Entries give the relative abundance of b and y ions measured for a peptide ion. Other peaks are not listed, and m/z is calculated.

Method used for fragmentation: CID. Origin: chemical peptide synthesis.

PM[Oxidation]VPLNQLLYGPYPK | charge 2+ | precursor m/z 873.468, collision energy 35
244.1656 (0.37) <y2>
245.0954 (1.86) <b2>
344.1638 (22.06) <b3>
407.2289 (1.30) <y3>
419.2289 (0.10) <y7²⁺>
441.2166 (1.83) <b4>
504.2816 (3.76) <y4>
554.3007 (3.54) <b5>
561.3031 (18.60) <y5>
653.3637 (0.82) <y11²⁺>
668.3436 (4.50) <b6>
701.8901 (12.87) <y12²⁺>
724.3665 (14.59) <y6>
751.4243 (15.98) <y13²⁺>
796.4022 (3.69) <b7>
837.4505 (11.94) <y7>
909.4863 (2.23) <b8>
950.5346 (9.74) <y8>
1022.5703 (5.34) <b9>
1078.5931 (7.49) <y9>
1185.6337 (6.79) <b10>
1192.6361 (8.48) <y10>
1242.6552 (2.10) <b11>
1305.7201 (2.68) <y11>
1339.7079 (0.27) <b12>
1402.7729 (100.00) <y12>
1501.8413 (15.62) <y13>
1502.7712 (17.40) <b13>
1599.8240 (1.70) <b14>
1648.8767 (0.66) <y14>

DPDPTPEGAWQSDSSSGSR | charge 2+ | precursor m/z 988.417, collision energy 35
319.1725 (0.93) <y3>
328.1139 (3.82) <b3>
406.2045 (2.61) <y4>
425.1667 (2.91) <b4>
493.2365 (2.94) <y5>
526.2144 (15.55) <b5>
548.7363 (0.12) <y10²⁺>
580.2686 (18.08) <y6>
584.2549 (0.07) <y11²⁺>
612.7656 (0.61) <y12²⁺>
623.2672 (0.59) <b6>
677.2869 (0.36) <y13²⁺>
695.2955 (7.37) <y7>
725.8133 (39.43) <y14²⁺>
752.3098 (8.12) <b7>
776.3372 (5.55) <y15²⁺>
782.3275 (24.08) <y8>
809.3312 (2.07) <b8>
824.8635 (100.00) <y16²⁺>
880.3683 (13.45) <b9>
882.3770 (30.32) <y17²⁺>
910.3861 (20.48) <y9>
930.9034 (14.07) <y18²⁺>
1066.4476 (9.34) <b10>
1096.4653 (31.52) <y10>
1167.5026 (7.10) <y11>
1194.5062 (10.17) <b11>
1224.5239 (28.88) <y12>
1281.5382 (2.79) <b12>
1353.5665 (3.15) <y13>
1396.5652 (7.60) <b13>
1450.6194 (73.44) <y14>
1483.5972 (1.11) <b14>
1551.6670 (4.36) <y15>
1570.6293 (2.17) <b15>
1648.7197 (8.56) <y16>
1657.6613 (1.06) <b16>
1714.6827 (0.44) <b17>
1763.7467 (1.07) <y17>

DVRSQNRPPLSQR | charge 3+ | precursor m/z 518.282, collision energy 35
152.0924 (0.08) <y2²⁺>
175.1190 (9.19) <y1>
195.6084 (0.73) <y3²⁺>
215.1026 (4.08) <b2>
252.1505 (0.98) <y4²⁺>
293.6508 (0.63) <b5²⁺>
303.1775 (1.92) <y2>
349.2032 (27.75) <y6²⁺>
350.6723 (1.77) <b6²⁺>
371.2037 (53.19) <b3>
390.2096 (9.56) <y3>
427.2538 (7.39) <y7²⁺>
428.7228 (70.74) <b7²⁺>
458.2358 (3.14) <b4>
477.2492 (2.66) <b8²⁺>
484.2752 (9.06) <y8²⁺>
503.2936 (13.34) <y4>
525.7756 (2.00) <b9²⁺>
548.3045 (7.72) <y9²⁺>
582.3176 (21.90) <b10²⁺>
586.2944 (7.34) <b5>
591.8206 (65.52) <y10²⁺>
600.3464 (24.09) <y5>
625.8336 (15.60) <b11²⁺>
669.8711 (1.01) <y11²⁺>
689.8629 (39.24) <b12²⁺>
697.3992 (100.00) <y6>
700.3373 (7.71) <b6>
719.4053 (1.01) <y12²⁺>
853.5002 (0.09) <y7>
856.4384 (2.78) <b7>
1050.5439 (0.04) <b9>
1095.6018 (0.07) <y9>
1163.6279 (0.13) <b10>
1182.6338 (0.06) <y10>
1250.6600 (0.04) <b11>

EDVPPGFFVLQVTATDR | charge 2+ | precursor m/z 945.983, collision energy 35
391.1936 (2.50) <y3>
441.1980 (2.18) <b4>
462.2307 (4.47) <y4>
538.2507 (1.64) <b5>
563.2784 (6.96) <y5>
595.2722 (0.59) <b6>
648.8510 (0.75) <y11²⁺>
662.3468 (8.39) <y6>
742.3406 (6.97) <b7>
774.4145 (100.00) <y14²⁺>
790.4053 (9.97) <y7>
823.9487 (8.89) <y15²⁺>
889.4091 (5.41) <b8>
903.4894 (9.78) <y8>
988.4775 (3.32) <b9>
1002.5579 (5.60) <y9>
1101.5615 (4.03) <b10>
1149.6262 (12.29) <y10>
1229.6201 (3.38) <b11>
1296.6947 (6.59) <y11>
1328.6885 (4.24) <b12>
1353.7162 (1.47) <y12>
1429.7362 (1.74) <b13>
1450.7689 (9.60) <y13>
1500.7733 (1.43) <b14>
1547.8217 (2.34) <y14>
1601.8210 (1.89) <b15>
1716.8479 (0.41) <b16>

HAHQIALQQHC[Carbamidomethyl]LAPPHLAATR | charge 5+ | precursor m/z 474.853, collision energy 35
173.5847 (3.55) <b3²⁺>
174.1055 (0.84) <y3²⁺>
175.1190 (4.04) <y1>
196.4398 (0.74) <b5³⁺>
209.1033 (6.12) <b2>
220.1188 (0.16) <b6³⁺>
223.4661 (3.25) <y6³⁺>
237.6140 (24.85) <b4²⁺>
266.1661 (6.24) <y5²⁺>
276.1666 (1.52) <y2>
288.1680 (4.15) <y8³⁺>
294.1561 (16.93) <b5²⁺>
300.4997 (2.19) <b8³⁺>
329.6746 (20.40) <b6²⁺>
334.6956 (4.86) <y6²⁺>
343.1859 (1.82) <b9³⁺>
346.1622 (9.28) <b3>
347.2037 (12.87) <y3>
383.2219 (9.34) <y7²⁺>
386.2166 (4.84) <b7²⁺>
388.8722 (16.00) <b10³⁺>
402.8853 (5.34) <y11³⁺>
418.2408 (43.92) <y4>
431.7483 (44.87) <y8²⁺>
442.2158 (21.96) <b11³⁺>
448.5716 (14.77) <y12³⁺>
450.2459 (19.15) <b8²⁺>
467.2669 (10.72) <y9²⁺>
474.2208 (0.11) <b4>
479.9105 (3.40) <b12³⁺>
491.2578 (3.47) <y13³⁺>
503.5895 (48.75) <b13³⁺>
514.2752 (6.43) <b9²⁺>
523.8089 (7.40) <y10²⁺>
531.3250 (35.84) <y5>
533.9439 (9.47) <y14³⁺>
535.9404 (8.35) <b14³⁺>
568.2913 (3.15) <b15³⁺>
571.6386 (42.09) <y15³⁺>
582.8047 (3.90) <b10²⁺>
595.3177 (100.00) <y16³⁺>
603.8242 (15.37) <y11²⁺>
613.9777 (13.27) <b16³⁺>
633.0123 (24.45) <y17³⁺>
651.6723 (0.86) <b17³⁺>
658.3420 (4.54) <b6>
662.8200 (2.59) <b11²⁺>
668.3839 (3.65) <y6>
672.3537 (8.14) <y12²⁺>
675.3514 (0.72) <b18³⁺>
675.6985 (0.72) <y18³⁺>
719.3621 (7.12) <b12²⁺>
721.3848 (2.21) <y19³⁺>
732.7130 (0.88) <b20³⁺>
736.3830 (1.76) <y13²⁺>
754.8806 (31.62) <b13²⁺>
765.4366 (5.69) <y7>
771.4260 (1.88) <b7>
800.4123 (2.06) <y14²⁺>
803.4070 (2.27) <b14²⁺>
856.9543 (0.60) <y15²⁺>
862.4894 (6.24) <y8>
892.4728 (0.62) <y16²⁺>
899.4846 (0.13) <b8>
933.5265 (1.63) <y9>
1046.6106 (0.32) <y10>
1048.0420 (0.45) <b19²⁺>
1164.6021 (0.07) <b10>
1206.6412 (0.17) <y11>

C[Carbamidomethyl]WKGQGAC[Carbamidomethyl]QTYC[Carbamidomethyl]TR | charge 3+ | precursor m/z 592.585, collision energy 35
175.1190 (2.89) <y1>
218.6023 (0.51) <y3²⁺>
238.1097 (0.89) <b3²⁺>
266.6205 (0.74) <b4²⁺>
276.1666 (9.95) <y2>
300.1339 (3.98) <y4²⁺>
347.1172 (12.38) <b2>
350.6578 (6.24) <y5²⁺>
359.1605 (1.79) <b6²⁺>
394.6790 (18.69) <b7²⁺>
414.6871 (9.71) <y6²⁺>
436.1973 (45.95) <y3>
474.6944 (30.08) <b8²⁺>
475.2122 (19.17) <b3>
494.7024 (50.83) <y7²⁺>
530.2209 (27.61) <y8²⁺>
532.2336 (4.04) <b4>
538.7236 (36.79) <b9²⁺>
558.7317 (14.18) <y9²⁺>
599.2606 (70.17) <y4>
622.7610 (1.72) <y10²⁺>
651.2717 (9.51) <y11²⁺>
660.2922 (17.19) <b5>
670.7792 (13.28) <b11²⁺>
700.3083 (100.00) <y5>
715.3192 (27.15) <y12²⁺>
717.3137 (9.05) <b6>
750.7945 (6.48) <b12²⁺>
788.3508 (55.27) <b7>
801.3183 (6.48) <b13²⁺>
808.3588 (4.39) <y13²⁺>
828.3669 (55.71) <y6>
948.3815 (17.96) <b8>
988.3975 (18.73) <y7>
1059.4346 (0.70) <y8>
1076.4401 (4.05) <b9>
1116.4561 (1.00) <y9>
1177.4877 (1.28) <b10>
1301.5361 (0.07) <y11>
1340.5510 (0.09) <b11>

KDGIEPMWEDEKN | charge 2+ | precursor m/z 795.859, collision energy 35
244.1292 (9.69) <b2>
261.1557 (4.90) <y2>
301.1506 (1.70) <b3>
386.1889 (2.67) <b7²⁺>
390.1983 (19.45) <y3>
414.2347 (10.70) <b4>
476.1975 (1.45) <y7²⁺>
479.2286 (7.59) <b8²⁺>
505.2253 (11.31) <y4>
543.2773 (61.08) <b5>
589.2451 (2.55) <y9²⁺>
601.2634 (5.57) <b10²⁺>
634.2679 (17.14) <y5>
640.3301 (4.48) <b6>
665.7846 (11.55) <b11²⁺>
674.2979 (10.14) <y11²⁺>
729.8321 (40.65) <b12²⁺>
771.3705 (27.66) <b7>
820.3472 (15.16) <y6>
951.3876 (3.92) <y7>
957.4499 (34.84) <b8>
1048.4404 (100.00) <y8>
1086.4924 (29.32) <b9>
1177.4830 (18.07) <y9>
1201.5194 (72.17) <b10>
1290.5671 (1.34) <y10>
1330.5620 (64.89) <b11>
1347.5885 (24.66) <y11>
1458.6570 (3.90) <b12>
1462.6155 (19.85) <y12>

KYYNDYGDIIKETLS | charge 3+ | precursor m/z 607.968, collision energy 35
219.1339 (0.63) <y2>
228.1181 (0.35) <b3²⁺>
285.1396 (0.15) <b4²⁺>
289.1632 (0.02) <y5²⁺>
292.1656 (0.18) <b2>
320.1816 (0.28) <y3>
345.7053 (1.37) <y6²⁺>
402.2473 (2.19) <y7²⁺>
424.1847 (0.91) <b6²⁺>
449.2242 (0.71) <y4>
455.2289 (0.44) <b3>
459.7608 (0.64) <y8²⁺>
488.2715 (0.66) <y9²⁺>
510.2089 (3.65) <b8²⁺>
569.2719 (0.68) <b4>
577.3192 (7.81) <y5>
623.2930 (6.75) <b10²⁺>
627.3167 (0.17) <y11²⁺>
684.2988 (3.09) <b5>
684.3381 (3.09) <y12²⁺>
687.3405 (1.50) <b11²⁺>
690.4033 (14.73) <y6>
751.8618 (2.21) <b12²⁺>
765.8698 (0.52) <y13²⁺>
802.3856 (22.71) <b13²⁺>
803.4873 (4.18) <y7>
847.3621 (2.46) <b6>
847.4014 (2.46) <y14²⁺>
858.9276 (100.00) <b14²⁺>
904.3835 (0.88) <b7>
918.5142 (0.29) <y8>
975.5357 (0.71) <y9>
1019.4105 (7.98) <b8>
1132.4945 (2.40) <b9>
1245.5786 (0.54) <b10>

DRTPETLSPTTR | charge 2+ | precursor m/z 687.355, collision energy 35
272.1353 (3.23) <b2>
276.1666 (0.57) <y2>
373.1830 (2.43) <b3>
377.2143 (0.08) <y3>
388.2191 (0.05) <y7²⁺>
407.2087 (0.16) <b7²⁺>
450.7247 (0.13) <b8²⁺>
470.2358 (0.22) <b4>
474.2671 (3.34) <y4>
501.2667 (2.40) <y9²⁺>
549.7749 (0.30) <b10²⁺>
551.7906 (1.14) <y10²⁺>
561.2991 (5.84) <y5>
599.2784 (7.21) <b5>
600.2988 (1.89) <b11²⁺>
629.8411 (100.00) <y11²⁺>
674.3832 (3.05) <y6>
700.3260 (0.29) <b6>
775.4308 (11.61) <y7>
813.4101 (3.91) <b7>
900.4421 (6.95) <b8>
904.4734 (1.33) <y8>
997.4949 (0.14) <b9>
1001.5262 (14.69) <y9>
1098.5426 (1.55) <b10>
1102.5739 (8.73) <y10>
1199.5902 (1.64) <b11>

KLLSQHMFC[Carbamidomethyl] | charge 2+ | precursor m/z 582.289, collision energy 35
179.0485 (18.76) <y1>
242.1863 (4.91) <b2>
326.1169 (45.07) <y2>
354.2136 (3.35) <b6²⁺>
355.2704 (13.92) <b3>
361.6411 (0.37) <y5²⁺>
405.1571 (6.70) <y6²⁺>
442.3024 (8.40) <b4>
457.1574 (31.15) <y3>
461.6991 (7.53) <y7²⁺>
493.2680 (100.00) <b8²⁺>
518.2411 (4.87) <y8²⁺>
570.3610 (29.88) <b5>
594.2163 (32.18) <y4>
707.4199 (43.75) <b6>
722.2749 (10.21) <y5>
809.3069 (29.17) <y6>
838.4604 (59.81) <b7>
922.3910 (35.35) <y7>
985.5288 (54.64) <b8>
1035.4750 (27.10) <y8>

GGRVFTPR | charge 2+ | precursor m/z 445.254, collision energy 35
175.1190 (21.75) <y1>
259.1477 (0.81) <b5²⁺>
271.1513 (34.89) <b3>
272.1717 (32.98) <y2>
309.6715 (1.01) <b6²⁺>
310.1818 (2.07) <y5²⁺>
358.1979 (8.20) <b7²⁺>
370.2197 (8.54) <b4>
373.2194 (28.15) <y3>
388.2323 (8.94) <y6²⁺>
416.7430 (25.90) <y7²⁺>
517.2881 (17.54) <b5>
520.2878 (86.28) <y4>
618.3358 (64.50) <b6>
619.3562 (100.00) <y5>
715.3886 (11.76) <b7>
775.4573 (0.75) <y6>

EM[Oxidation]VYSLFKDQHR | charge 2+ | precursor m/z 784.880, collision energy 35
277.0853 (9.42) <b2>
312.1779 (19.93) <y2>
376.1537 (9.50) <b3>
440.2365 (100.00) <y3>
472.2591 (23.71) <y7²⁺>
515.7751 (11.72) <y8²⁺>
539.2170 (11.41) <b4>
555.2634 (82.57) <y4>
597.3067 (38.48) <y9²⁺>
626.2490 (5.11) <b5>
629.2946 (7.43) <b10²⁺>
646.8409 (60.94) <y10²⁺>
683.3583 (72.41) <y5>
697.8241 (8.91) <b11²⁺>
720.3586 (66.06) <y11²⁺>
739.3331 (22.09) <b6>
830.4268 (90.23) <y6>
886.4015 (11.39) <b7>
943.5108 (46.14) <y7>
1014.4965 (5.11) <b8>
1030.5428 (88.13) <y8>
1129.5234 (71.19) <b9>
1193.6062 (44.12) <y9>
1257.5820 (7.98) <b10>
1292.6746 (18.73) <y10>
1394.6409 (26.93) <b11>
1439.7100 (0.69) <y11>